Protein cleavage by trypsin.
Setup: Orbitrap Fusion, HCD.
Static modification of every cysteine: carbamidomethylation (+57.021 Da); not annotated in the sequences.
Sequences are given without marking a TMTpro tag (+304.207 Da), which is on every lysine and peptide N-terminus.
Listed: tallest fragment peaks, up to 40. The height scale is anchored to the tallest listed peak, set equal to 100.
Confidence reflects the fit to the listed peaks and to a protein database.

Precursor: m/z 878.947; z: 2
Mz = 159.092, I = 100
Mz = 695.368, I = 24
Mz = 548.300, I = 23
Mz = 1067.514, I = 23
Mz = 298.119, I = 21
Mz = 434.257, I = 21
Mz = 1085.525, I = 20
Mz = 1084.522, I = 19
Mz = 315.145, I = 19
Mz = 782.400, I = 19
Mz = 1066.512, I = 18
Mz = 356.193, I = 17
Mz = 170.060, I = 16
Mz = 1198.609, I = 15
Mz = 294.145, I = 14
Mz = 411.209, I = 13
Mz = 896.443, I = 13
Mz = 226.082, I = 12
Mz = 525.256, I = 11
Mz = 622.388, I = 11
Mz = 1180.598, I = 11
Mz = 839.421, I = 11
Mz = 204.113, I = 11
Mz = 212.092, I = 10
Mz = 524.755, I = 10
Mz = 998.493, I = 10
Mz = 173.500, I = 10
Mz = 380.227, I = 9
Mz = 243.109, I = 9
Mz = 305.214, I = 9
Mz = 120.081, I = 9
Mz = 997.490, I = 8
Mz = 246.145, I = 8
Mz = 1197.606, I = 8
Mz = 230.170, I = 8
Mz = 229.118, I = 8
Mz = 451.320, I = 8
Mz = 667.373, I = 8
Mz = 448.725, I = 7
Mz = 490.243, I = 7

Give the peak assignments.
246.145: y(2), 434.257: b(1), 548.300: b(2), 695.368: b(3), 782.400: b(4), 839.421: b(5), 896.443: b(6), 997.490: b(7), 1084.522: b(8), 1197.606: b(9), 229.118: y(2)-NH3, 356.193: y(3)-H2O, 1066.512: b(8)-H2O, 667.373: a(3), 243.109: internal QN, 315.145: internal WQ, 120.081: imm(F), 159.092: imm(W), 305.214: cleaved tag, 998.493: b(7) isotope, 1067.514: b(8)-H2O isotope, 1085.525: b(8) isotope

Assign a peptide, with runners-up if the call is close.
1) ENFSGGTSLWQNI, 0.99

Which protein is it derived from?
Calcium/calmodulin-dependent protein kinase type II subunit delta (Camk2d, P15791), residues 521 to 533.

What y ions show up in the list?
y2.

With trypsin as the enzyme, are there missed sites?
None were missed.

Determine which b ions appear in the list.
b1, b2, b3, b4, b5, b6, b7, b8 and b9.